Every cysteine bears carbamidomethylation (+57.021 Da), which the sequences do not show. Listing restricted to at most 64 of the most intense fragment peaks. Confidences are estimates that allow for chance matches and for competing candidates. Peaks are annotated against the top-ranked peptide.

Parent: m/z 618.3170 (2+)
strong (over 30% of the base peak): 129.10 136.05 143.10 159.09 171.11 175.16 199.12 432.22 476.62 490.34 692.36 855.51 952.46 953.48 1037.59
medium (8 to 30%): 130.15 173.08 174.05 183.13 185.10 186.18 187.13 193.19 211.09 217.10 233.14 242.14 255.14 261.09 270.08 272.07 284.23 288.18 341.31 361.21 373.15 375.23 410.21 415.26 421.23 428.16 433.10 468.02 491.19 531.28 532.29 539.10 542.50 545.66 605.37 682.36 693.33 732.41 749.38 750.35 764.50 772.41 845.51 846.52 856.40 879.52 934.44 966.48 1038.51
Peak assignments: 175.16 y1; 375.23 y3; 490.34 y4; 605.37 y5; 692.36 y6; 855.51 y7; 952.46 y8; 476.62 y8^2+; 171.11 b2; 284.23 b3; 934.44 y8-H2O; 143.10 a2; 136.05 Y immonium; 491.19 y4 13C; 693.33 y6 13C; 856.40 y7 13C; 953.48 y8 13C
Peptide call: AVLPYSN[Deamidated]DLSR
Reliability: 0.95
Alternative assignments: none
Molecular formula: C54H86N14O19; Error: +0.1 ppm; Cleavages seen: 8 of 10; Precursor neutral mass: 1234.619 Da

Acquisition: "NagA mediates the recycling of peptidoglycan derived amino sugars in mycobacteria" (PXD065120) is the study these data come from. Biological source: Mycolicibacterium smegmatis. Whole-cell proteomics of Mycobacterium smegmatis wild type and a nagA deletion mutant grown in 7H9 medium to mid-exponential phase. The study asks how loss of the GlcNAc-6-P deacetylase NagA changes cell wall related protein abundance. The sample: material: whole cells; medium: Middlebrook 7H9; time: mid-exponential phase (OD600 0.8); genotype: nagA deletion mutant. Digestion was done with trypsin. Run on Orbitrap Fusion. The fragment scans are low resolution (about ±0.5 m/z).